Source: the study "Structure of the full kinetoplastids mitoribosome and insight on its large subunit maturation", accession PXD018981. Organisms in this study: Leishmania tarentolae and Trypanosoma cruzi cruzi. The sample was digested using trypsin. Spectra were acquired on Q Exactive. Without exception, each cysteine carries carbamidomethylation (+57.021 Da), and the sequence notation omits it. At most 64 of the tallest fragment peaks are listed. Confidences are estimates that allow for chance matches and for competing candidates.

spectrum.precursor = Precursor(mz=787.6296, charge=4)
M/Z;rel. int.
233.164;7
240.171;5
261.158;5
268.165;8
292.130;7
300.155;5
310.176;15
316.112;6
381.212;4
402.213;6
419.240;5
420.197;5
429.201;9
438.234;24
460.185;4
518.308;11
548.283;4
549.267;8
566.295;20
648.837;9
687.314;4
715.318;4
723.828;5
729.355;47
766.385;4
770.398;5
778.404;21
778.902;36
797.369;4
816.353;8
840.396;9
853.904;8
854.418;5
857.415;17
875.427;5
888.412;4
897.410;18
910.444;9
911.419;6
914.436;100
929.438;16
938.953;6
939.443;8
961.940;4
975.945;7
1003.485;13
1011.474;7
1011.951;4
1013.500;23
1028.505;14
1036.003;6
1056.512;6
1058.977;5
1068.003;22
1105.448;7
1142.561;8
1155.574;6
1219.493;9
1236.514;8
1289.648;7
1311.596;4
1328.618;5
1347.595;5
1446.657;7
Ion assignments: 310.176 (y_2), 381.212 (y_3), 438.234 (y_4), 566.295 (y_5), 729.355 (y_6), 857.415 (y_7), 914.436 (y_8), 1013.500 (y_9), 1142.561 (y_10), 1328.618 (y_12), 300.155 (b_3), 429.201 (b_4), 1105.448 (b_9), 1219.493 (b_10), 1347.595 (b_11), 1446.657 (b_12), 723.828 (b_12^2+), 797.369 (b_13^2+), 853.904 (b_14^2+), 910.444 (b_15^2+), 938.953 (b_16^2+), 1003.485 (b_17^2+), 1068.003 (b_18^2+), 549.267 (y_5-17), 840.396 (y_7-17), 897.410 (y_8-17), 1311.596 (y_12-17), 715.318 (b_12-17^2+), 1058.977 (b_18-18^2+), 233.164 (internal FI-28), 261.158 (internal FI), 292.130 (internal QY), 316.112 (internal GEE)
What it could be:
1. ALDEEM[Oxidation]ERDNKVFILGEEVGQYQGAYK 99%
Molecular formula: C137H211N35O48S
Precursor error: +0.8 ppm
Cleavages seen: 19 of 26
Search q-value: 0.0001
Measured neutral mass: 3146.489 Da
Order not fixed by the main ion series: A1-D3, E5-D9, Y26-K27